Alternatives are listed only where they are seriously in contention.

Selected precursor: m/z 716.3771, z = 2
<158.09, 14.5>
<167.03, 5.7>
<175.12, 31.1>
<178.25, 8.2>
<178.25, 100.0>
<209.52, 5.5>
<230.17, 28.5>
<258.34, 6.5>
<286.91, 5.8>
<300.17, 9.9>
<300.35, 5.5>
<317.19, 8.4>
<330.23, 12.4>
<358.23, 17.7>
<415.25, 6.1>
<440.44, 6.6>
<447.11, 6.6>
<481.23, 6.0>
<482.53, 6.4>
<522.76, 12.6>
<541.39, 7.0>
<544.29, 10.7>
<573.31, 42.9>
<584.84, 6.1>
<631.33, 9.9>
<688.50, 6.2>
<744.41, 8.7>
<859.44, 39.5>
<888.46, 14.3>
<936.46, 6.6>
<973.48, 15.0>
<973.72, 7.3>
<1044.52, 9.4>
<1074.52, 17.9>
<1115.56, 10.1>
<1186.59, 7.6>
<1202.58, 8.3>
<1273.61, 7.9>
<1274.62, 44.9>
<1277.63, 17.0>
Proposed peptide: (+229.16)-QGESLDNAAAAR
How sure: 99%
Alternative assignments: -
Monoisotopic mass: 1430.7317 Da
Precursor mass error: +5.6 ppm
Cleavages seen: 11 of 11
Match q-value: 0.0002
Source protein: Putative formate dehydrogenase formation protein FdhE (Dhaf_4268, B8FUK3)
Organism: Desulfitobacterium hafniense
Peak labels:
| m/z | ion |
|---|---|
| 158.09 | y1-NH3 |
| 175.12 | y1 |
| 230.17 | cleaved tag |
| 300.17 | y3-NH3 |
| 317.19 | y3 |
| 330.23 | a1 |
| 358.23 | b1 |
| 415.25 | b2 |
| 544.29 | b3 |
| 573.31 | y6 |
| 631.33 | b4 |
| 744.41 | b5 |
| 859.44 | b6 |
| 888.46 | y9 |
| 973.48 | b7 |
| 1044.52 | b8 |
| 1074.52 | y11 |
| 1115.56 | b9 |
| 1186.59 | b10 |

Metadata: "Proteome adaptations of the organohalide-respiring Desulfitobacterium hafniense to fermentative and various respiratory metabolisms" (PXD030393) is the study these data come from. The sample is from Desulfitobacterium hafniense DCB-2. Sample conditions: strain: DCB-2; material: cells; extract: OFF-Gel peptide fraction; fraction: 02. Proteins were cut into peptides with trypsin. MS/MS on Orbitrap Fusion Lumos, fragmentation by HCD.